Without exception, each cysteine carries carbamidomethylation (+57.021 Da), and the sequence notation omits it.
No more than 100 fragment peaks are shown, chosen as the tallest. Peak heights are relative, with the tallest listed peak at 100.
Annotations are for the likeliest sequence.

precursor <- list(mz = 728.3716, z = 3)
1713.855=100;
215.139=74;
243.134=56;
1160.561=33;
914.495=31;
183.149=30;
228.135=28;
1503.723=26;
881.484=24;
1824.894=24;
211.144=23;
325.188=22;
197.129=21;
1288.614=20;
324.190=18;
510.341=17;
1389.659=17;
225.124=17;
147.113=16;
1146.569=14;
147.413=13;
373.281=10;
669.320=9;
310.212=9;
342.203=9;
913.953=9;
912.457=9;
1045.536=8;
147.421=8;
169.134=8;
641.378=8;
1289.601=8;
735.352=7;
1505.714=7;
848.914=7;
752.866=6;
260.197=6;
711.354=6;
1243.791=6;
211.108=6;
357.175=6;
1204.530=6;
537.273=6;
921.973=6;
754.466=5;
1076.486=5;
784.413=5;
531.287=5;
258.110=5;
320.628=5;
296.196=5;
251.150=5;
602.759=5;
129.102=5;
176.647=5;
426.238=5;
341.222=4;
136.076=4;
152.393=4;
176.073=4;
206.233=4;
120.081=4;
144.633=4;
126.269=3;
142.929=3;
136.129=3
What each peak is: 1713.855 [y14]; 215.139 [a2]; 243.134 [b2]; 1160.561 [y9]; 914.495 [y7]; 183.149 [int PI-CO]; 228.135 [int VQ]; 1503.723 [y12]; 1824.894 [y15-NH3]; 211.144 [int PI]; 325.188 [int VQP]; 1288.614 [y10]; 324.190 [b3-H2O]; 510.341 [y4]; 1389.659 [y11]; 225.124 [b2-H2O]; 147.113 [y1]; 373.281 [y3]; 669.320 [int PINTQD]; 342.203 [b3]; 912.457 [y15-H2O^2]; 1045.536 [y8]; 641.378 [y5]; 848.914 [y14-NH3^2]; 260.197 [y2]; 754.466 [y6]; 251.150 [int HL]; 129.102 [y1-H2O]; 426.238 [int PINT]
Potential peptides:
  ELVQPINTQDMCIMHLLK (99%)
Modifications: only the fixed ones | Calculated monoisotopic mass: 2182.0949 Da | Precursor mass error: -0.9 ppm | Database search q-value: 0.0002 | Source protein: Uncharacterized protein LOC113494455 (LOC113494455, A0A7E5VJX8) | Protein positions: 35-52 | Species: Trichoplusia ni | Precursor neutral mass: 2182.093 Da | Stretches of unproven order: E1-L2, P5-I6

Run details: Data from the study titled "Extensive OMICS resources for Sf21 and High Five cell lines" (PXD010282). Organisms in this study: Spodoptera frugiperda and Trichoplusia ni. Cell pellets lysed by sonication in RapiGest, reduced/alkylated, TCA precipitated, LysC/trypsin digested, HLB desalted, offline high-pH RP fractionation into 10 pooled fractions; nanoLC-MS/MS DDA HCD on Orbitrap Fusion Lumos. Experimental condition: strain: High Five; material: cells; extract: tryptic peptides, high pH reversed-phase prefractionated; method: MaxQuant Andromeda peak list, HCD FTMS. Digested with trypsin. Where isotope peaks gave a fragment's charge, it was converted to its singly charged m/z.